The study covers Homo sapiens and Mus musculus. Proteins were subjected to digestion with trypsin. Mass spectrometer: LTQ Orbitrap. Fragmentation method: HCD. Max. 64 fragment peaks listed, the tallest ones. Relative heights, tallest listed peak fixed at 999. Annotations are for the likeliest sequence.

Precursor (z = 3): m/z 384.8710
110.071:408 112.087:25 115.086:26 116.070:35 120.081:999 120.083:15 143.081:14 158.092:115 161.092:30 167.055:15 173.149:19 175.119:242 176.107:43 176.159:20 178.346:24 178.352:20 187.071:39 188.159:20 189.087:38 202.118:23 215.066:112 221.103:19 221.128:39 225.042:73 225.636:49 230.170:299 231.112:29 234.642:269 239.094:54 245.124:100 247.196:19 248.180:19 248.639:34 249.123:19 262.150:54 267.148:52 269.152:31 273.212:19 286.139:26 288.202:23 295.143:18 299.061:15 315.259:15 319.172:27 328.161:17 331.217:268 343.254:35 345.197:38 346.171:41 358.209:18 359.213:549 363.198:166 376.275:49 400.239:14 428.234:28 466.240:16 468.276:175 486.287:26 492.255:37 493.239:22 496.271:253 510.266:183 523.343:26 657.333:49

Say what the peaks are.
y1+: 175.119
y2+: 262.150
y3+: 363.198
y4+: 510.266
y5+: 657.333
b1+: 359.213
b2+: 496.271
b2++: 248.639
y1-NH3+: 158.092
y2-NH3+: 245.124
y3-NH3+: 346.171
y4-H2O+: 492.255
y4-NH3+: 493.239
a1+: 331.217
a2+: 468.276
int(TS-CO): 161.092
int(TS): 189.087
int(FT-CO): 221.128
int(FT-H2O): 231.112
int(FT): 249.123
int(FF-CO): 267.148
int(FF): 295.143
Imm-H: 110.071
Imm-R-NH3: 112.087
Imm-F: 120.081
whole tag: 230.170

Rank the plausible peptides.
[TMT6plex]-EHFFTSR [firm]

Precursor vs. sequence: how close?
Computed m/z 384.8715, giving -1.3 ppm error.